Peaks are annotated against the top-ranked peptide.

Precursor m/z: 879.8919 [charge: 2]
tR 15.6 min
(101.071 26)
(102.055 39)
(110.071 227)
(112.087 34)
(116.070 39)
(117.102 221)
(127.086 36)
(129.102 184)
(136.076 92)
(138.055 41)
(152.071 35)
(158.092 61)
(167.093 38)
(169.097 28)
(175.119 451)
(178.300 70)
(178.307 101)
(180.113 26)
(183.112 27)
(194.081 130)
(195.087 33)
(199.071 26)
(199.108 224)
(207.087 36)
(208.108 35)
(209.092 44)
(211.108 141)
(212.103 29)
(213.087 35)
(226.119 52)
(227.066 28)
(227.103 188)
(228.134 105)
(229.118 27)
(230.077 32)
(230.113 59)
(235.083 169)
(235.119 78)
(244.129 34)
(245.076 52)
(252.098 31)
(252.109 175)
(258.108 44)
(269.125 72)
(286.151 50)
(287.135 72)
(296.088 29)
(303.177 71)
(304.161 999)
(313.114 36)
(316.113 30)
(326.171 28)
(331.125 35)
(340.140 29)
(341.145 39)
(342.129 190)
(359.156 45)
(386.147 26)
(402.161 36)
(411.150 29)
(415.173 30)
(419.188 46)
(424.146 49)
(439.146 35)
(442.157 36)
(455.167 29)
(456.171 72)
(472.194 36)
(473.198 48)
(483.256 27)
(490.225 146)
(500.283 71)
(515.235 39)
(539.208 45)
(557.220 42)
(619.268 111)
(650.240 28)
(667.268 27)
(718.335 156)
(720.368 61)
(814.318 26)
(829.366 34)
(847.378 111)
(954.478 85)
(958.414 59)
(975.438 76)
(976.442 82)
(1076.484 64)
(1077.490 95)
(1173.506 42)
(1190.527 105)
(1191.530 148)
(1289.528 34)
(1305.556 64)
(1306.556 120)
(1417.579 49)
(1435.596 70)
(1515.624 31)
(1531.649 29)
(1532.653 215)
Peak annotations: 175.119: y1 +R, 304.161: y2 +E, 419.188: y3 +D, 490.225: y4 +A, 619.268: y5 +E, 718.335: y6 +V, 847.378: y7 +E, 975.438: y8 +Q, 1076.484: y9 +T, 1190.527: y10 +N, 1305.556: y11 +D, 1531.649: y13 +PE, 228.134: b2 +VQ, 158.092: y1-17, 286.151: y2-18, 287.135: y2-17, 402.161: y3-17, 473.198: y4-17, 829.366: y7-18, 958.414: y8-17, 1173.506: y10-17, 1417.579: y12-17, 211.108: b2-17, 313.114: int. DNT-18, 316.113: int. EAD, 331.125: int. DNT, 341.145: int. TQE-18, 342.129: int. PED, 359.156: int. TQE, 456.171: int. PEDN, 557.220: int. PEDNT, 101.071: immonium Q, 102.055: immonium E, 112.087: immonium R-17, 976.442: y8+i, 1191.530: y10+i
Peptide candidates:
- VQPEDNTQEVEADER: 0.99
Elemental formula: C70H111N21O32
Theoretical neutral mass: 1757.7704 Da
Error: -0.7 ppm
Protein: Calpain-B (O3P69_006344, A0AAW0U279)
Taxon: Scylla paramamosain

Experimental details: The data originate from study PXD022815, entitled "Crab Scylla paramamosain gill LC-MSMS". Organism: Scylla paramamosain. For digestion, trypsin was used. Data were collected with HCD fragmentation on Orbitrap Fusion Lumos.